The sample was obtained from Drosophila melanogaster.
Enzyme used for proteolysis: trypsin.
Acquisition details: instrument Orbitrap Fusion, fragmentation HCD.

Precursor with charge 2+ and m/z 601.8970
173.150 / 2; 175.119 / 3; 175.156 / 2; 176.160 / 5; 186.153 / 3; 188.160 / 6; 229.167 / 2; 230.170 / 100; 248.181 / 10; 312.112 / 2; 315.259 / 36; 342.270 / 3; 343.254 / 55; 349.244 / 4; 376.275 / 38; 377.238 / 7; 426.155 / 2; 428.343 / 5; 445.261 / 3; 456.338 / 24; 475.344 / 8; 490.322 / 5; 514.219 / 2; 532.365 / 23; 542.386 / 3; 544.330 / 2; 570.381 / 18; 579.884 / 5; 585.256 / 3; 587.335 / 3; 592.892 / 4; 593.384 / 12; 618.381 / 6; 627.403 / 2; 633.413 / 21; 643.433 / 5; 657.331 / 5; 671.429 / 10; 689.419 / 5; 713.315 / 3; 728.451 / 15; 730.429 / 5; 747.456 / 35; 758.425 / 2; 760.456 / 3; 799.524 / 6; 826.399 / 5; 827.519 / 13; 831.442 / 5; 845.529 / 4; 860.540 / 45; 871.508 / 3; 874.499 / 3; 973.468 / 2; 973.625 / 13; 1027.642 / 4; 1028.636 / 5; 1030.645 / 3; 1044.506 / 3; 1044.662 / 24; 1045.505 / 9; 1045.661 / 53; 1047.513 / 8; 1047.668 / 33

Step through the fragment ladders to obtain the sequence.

Since the precursor at m/z 601.8970 has charge 2+, its neutral mass is 1201.779 Da.

The y-ion series, read from the C-terminus, with a start of 19.018 (water plus a proton):
y1 376.275: +357.257 = K(+229.16)
y2 475.344: +99.069 = V
y3 532.365: +57.021 = G
y4 633.413: +101.048 = T
y5 747.456: +114.043 = N
y6 860.540: +113.084 = L/I
Last y ion to whole peptide (MH+): 342.25 = L/I with the terminal +229.16

Stepping through the b ions from the N-terminus, beginning from a proton (1.007):
b1 343.254: +342.247 = L/I with the terminal +229.16
b2 456.338: +113.084 = L/I
b3 570.381: +114.043 = N
b4 671.429: +101.048 = T
b5 728.451: +57.022 = G
b6 827.519: +99.068 = V
MH+ minus water minus the last b ion: 357.26 = K(+229.16)

Peptide matched to the spectrum: (tmt)-IINTGVK(tmt), computed mass 1201.780 Da. The masses do not tell L from I, so that choice is not read from the ladders.

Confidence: 0.99
Fragment ions:
| m/z | ion |
|---|---|
| 230.17 | whole tag |
| 315.26 | a1 |
| 343.25 | b1 |
| 376.28 | y1 |
| 428.34 | a2 |
| 456.34 | b2 |
| 475.34 | y2 |
| 532.37 | y3 |
| 542.39 | a3 |
| 570.38 | b3 |
| 592.89 | p-H2O²⁺ |
| 593.38 | p-NH3²⁺ |
| 633.41 | y4 |
| 643.43 | a4 |
| 671.43 | b4 |
| 728.45 | b5 |
| 730.43 | y5-NH3 |
| 747.46 | y5 |
| 799.52 | a6 |
| 827.52 | b6 |
| 860.54 | y6 |